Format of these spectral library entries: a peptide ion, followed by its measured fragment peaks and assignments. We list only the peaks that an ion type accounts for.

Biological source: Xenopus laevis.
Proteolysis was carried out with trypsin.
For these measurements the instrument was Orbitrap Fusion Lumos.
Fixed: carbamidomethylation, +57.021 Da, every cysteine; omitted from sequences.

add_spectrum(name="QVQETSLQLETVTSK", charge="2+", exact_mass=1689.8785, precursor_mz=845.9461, peaks=[(101.071, 33, "a1"), (129.102, 33, "y1-H2O"), (147.112, 23, "y1"), (200.139, 98, "a2"), (210.124, 28, "b2-H2O"), (228.134, 100, "b2"), (234.146, 28, "y2"), (335.192, 65, "y3"), (338.179, 33, "b3-H2O"), (339.166, 77, "b3-NH3"), (356.190, 28, "b3"), (535.307, 43, "y5"), (777.446, 44, "y7"), (836.931, 66, "parent-H2O^2"), (837.434, 79, "parent-NH3^2"), (905.497, 56, "y8"), (1105.604, 53, "y10"), (1206.650, 53, "y11"), (1335.697, 57, "y12")])
Confidence: confident

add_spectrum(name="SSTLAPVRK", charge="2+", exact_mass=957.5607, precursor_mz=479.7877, peaks=[(147.076, 12, "a2"), (175.071, 15, "b2"), (187.143, 12, "int(TL-CO)"), (197.127, 9, "int(PV)"), (215.139, 13, "int(TL)"), (258.108, 42, "b3-H2O"), (276.119, 22, "b3"), (371.191, 15, "b4-H2O"), (383.749, 21, "y7-H2O^2"), (499.335, 100, "y4"), (570.372, 71, "y5"), (683.455, 38, "y6"), (784.506, 21, "y7")])
Confidence: confident

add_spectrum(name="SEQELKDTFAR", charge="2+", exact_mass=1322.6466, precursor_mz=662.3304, peaks=[(175.118, 92, "y1"), (217.083, 68, "b2"), (474.177, 39, "b4"), (494.275, 61, "y4"), (545.783, 100, "y9-NH3^2"), (609.299, 66, "y5"), (737.398, 83, "y6"), (850.483, 57, "y7")])
Confidence: confident